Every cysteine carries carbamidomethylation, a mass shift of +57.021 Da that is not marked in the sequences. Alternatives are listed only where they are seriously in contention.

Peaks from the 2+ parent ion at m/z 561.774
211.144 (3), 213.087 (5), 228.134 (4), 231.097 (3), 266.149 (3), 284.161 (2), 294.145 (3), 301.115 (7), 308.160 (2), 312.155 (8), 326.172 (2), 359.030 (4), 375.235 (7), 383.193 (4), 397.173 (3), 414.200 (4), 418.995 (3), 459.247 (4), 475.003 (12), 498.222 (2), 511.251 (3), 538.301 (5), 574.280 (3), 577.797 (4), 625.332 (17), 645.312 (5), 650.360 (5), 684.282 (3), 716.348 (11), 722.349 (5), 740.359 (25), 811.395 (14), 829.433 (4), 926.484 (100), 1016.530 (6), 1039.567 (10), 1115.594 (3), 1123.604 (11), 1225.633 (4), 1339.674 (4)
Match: [Gln->pyro-Glu]-QSIADSYSIR
ID confidence: 99%
Modified residues: cyclisation to pyroglutamate on the N-terminus | Cleavages seen: 5 of 9 | Measured neutral mass: 1121.533 Da
Peaks accounted for: 284.16 -> a3, 294.15 -> b3-H2O, 312.16 -> b3, 375.24 -> y3, 383.19 -> b4, 498.22 -> b5, 538.30 -> y4, 625.33 -> y5, 722.35 -> y6-H2O, 740.36 -> y6, 811.40 -> y7

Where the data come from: The origin of the sample is Pseudomonas aeruginosa BWHPSA046. Sample conditions: strain: PAO1; material: total cell lysate; extract: streptavidin enrichment of desthiobiotin-clicked proteins. Proteins were proteolysed with trypsin. Instrument for these spectra: Q Exactive Plus. Charge deconvolution was applied to those fragments whose charge was readable.